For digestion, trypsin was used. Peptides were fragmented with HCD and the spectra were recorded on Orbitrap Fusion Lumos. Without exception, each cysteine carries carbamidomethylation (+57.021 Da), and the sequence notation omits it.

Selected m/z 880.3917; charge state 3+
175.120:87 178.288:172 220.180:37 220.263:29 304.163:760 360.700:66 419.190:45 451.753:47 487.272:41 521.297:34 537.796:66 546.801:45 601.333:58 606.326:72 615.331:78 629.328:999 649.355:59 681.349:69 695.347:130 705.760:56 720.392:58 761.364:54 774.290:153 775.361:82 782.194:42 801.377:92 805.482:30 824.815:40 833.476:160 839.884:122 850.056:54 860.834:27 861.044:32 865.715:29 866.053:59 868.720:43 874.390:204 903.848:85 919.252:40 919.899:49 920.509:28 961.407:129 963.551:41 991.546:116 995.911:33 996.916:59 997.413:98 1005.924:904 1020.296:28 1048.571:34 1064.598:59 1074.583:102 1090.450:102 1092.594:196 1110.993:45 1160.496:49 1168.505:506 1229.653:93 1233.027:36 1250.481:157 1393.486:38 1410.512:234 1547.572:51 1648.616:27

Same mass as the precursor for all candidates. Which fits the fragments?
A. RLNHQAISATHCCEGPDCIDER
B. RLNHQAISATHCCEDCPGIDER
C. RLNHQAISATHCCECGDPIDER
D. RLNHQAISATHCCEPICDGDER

The answer is C. Match counts for b and y ions: 31 for A, 31 for B, 35 for C and 31 for D.

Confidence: 0.99
Fragment ions: 175.120 -> y1; 304.163 -> y2; 419.190 -> y3; 629.328 -> y5; 801.377 -> y7; 961.407 -> y8; 1090.450 -> y9; 1250.481 -> y10; 1410.512 -> y11; 705.760 -> y11^2; 1547.572 -> y12; 774.290 -> y12^2; 1648.616 -> y13; 824.815 -> y13^2; 903.848 -> y15^2; 995.911 -> y17^2; 521.297 -> b4; 649.355 -> b5; 720.392 -> b6; 360.700 -> b6^2; 833.476 -> b7; 920.509 -> b8; 991.546 -> b9; 1092.594 -> b10; 546.801 -> b10^2; 1229.653 -> b11; 615.331 -> b11^2; 695.347 -> b12^2; 775.361 -> b13^2; 839.884 -> b14^2; 919.899 -> b15^2; 1005.924 -> b17^2; 1110.993 -> b19^2; 1168.505 -> b20^2; 1233.027 -> b21^2; 1393.486 -> y11-17; 451.753 -> b8-18^2; 487.272 -> b9-18^2; 1074.583 -> b10-18; 537.796 -> b10-18^2; 606.326 -> b11-18^2; 996.916 -> b17-18^2; 997.413 -> b17-17^2; 805.482 -> a7; 963.551 -> a9; 1064.598 -> a10; 874.390 -> precursor-18^3